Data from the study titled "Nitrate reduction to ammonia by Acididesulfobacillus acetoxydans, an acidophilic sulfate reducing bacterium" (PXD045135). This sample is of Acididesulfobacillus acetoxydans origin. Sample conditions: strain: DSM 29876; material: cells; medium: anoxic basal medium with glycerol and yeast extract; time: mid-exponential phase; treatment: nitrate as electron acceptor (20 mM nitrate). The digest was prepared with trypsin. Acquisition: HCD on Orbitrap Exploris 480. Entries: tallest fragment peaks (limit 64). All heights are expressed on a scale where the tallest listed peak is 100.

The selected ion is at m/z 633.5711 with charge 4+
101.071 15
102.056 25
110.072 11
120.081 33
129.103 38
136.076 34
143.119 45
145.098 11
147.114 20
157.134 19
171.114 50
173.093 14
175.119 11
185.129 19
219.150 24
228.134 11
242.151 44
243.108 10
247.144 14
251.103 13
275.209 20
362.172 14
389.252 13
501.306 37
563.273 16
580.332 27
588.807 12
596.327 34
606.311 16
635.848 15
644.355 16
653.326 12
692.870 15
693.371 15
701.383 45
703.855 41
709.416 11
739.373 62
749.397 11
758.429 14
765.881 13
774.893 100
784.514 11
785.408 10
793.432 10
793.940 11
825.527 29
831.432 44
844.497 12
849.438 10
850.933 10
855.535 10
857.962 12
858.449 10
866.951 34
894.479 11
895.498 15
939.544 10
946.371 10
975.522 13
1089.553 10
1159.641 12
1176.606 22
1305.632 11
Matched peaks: y1 +K = 147.114, y2 +K = 275.209, y4 +PE = 501.306, y7 +PVK = 825.527, y8 +N = 939.544, y10 +GY = 1159.641, y10++ = 580.332, y11++ +Q = 644.355, y12++ +N = 701.383, y14++ +AL = 793.432, y15++ +E = 857.962, b2 +VF = 247.144, b3 +D = 362.172, b7 = 946.371, y1-H2O = 129.103, y4-H2O++ = 242.151, y11-NH3++ = 635.848, y12-NH3++ = 692.870, y13-NH3++ = 749.397, y15-NH3++ = 849.438, a2 = 219.150, immonium Q = 101.071, immonium E = 102.056, immonium F = 120.081, immonium Y = 136.076, y12-NH3++ M+1 = 693.371, y14++ M+1 = 793.940
Interpretation: VFDYYEEALNQGYNPVKPEKK
How sure: 0.99
Calculated mass: 2530.2380 Da
Intensity explained: 42%
Backbone bonds with an ion: 12 of 20
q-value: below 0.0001
Protein match: Uncharacterized protein (DEACI_4030, A0A8S0Y0J5)
Protein positions: 104-124
Neutral mass: 2530.255 Da
Order not fixed by the main ion series: V1-F2, Y4-E6, A8-L9, G12-Y13, P15-K17, P18-E19